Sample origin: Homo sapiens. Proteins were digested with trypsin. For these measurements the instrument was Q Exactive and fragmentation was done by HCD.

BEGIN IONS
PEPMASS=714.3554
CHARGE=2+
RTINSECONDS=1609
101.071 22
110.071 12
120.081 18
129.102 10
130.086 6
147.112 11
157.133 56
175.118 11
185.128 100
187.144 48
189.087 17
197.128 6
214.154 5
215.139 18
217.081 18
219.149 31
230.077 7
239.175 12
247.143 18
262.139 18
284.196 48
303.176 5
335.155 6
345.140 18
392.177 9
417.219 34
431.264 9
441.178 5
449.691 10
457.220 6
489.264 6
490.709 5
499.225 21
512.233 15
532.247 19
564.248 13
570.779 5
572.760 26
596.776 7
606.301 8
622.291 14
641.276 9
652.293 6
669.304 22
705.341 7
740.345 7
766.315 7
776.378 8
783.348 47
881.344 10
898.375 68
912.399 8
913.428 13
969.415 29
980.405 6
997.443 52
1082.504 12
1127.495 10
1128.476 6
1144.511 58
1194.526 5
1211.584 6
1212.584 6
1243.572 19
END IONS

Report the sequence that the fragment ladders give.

A precursor at m/z 714.3554 with charge 2+ means a neutral mass of 1426.696 Da.

y ions, from the C-terminus, starting at water plus a proton (19.018):
y1 175.118: +156.100 = R
y2 303.176: +128.058 = Q
y3 417.219: +114.043 = N
y4 532.247: +115.028 = D
y5 669.304: +137.057 = H
y6 783.348: +114.044 = N
y7 898.375: +115.027 = D
y8 997.443: +99.068 = V
y9 1144.511: +147.068 = F
y10 1243.572: +99.061 = V
Beyond the last y ion, up to the whole peptide (MH+): 184.13 = a gap, perhaps A + L/I

b ladder (N-terminus first), start = proton (1.007):
b2 185.128: +184.121 = a gap, perhaps A + L/I
b3 284.196: +99.068 = V
b4 431.264: +147.068 = F

The steps fix [184.121 Da]VFVDNHDNQR, where a mass stands for residues that they leave open.

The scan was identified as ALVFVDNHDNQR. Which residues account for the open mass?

AL accounts for the 184.121 gap (calc. 184.121).
Its calculated mass is 1426.695 Da, and the precursor gives 1426.696.

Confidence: 99%
Matched peaks:
101.071,Q immonium
110.071,H immonium
120.081,F immonium
157.133,a2
175.118,y1
185.128,b2
219.149,int(VF-CO)
230.077,int(DN)
247.143,int(VF)
284.196,b3
303.176,y2
392.177,y6++
417.219,y3
431.264,b4
441.178,y7-NH3++
449.691,y7++
490.709,y8-NH3++
499.225,y8++
532.247,y4
564.248,y9-NH3++
572.760,y9++
622.291,y10++
669.304,y5
766.315,y6-NH3
783.348,y6
881.344,y7-NH3
898.375,y7
997.443,y8
1127.495,y9-NH3
1144.511,y9
1243.572,y10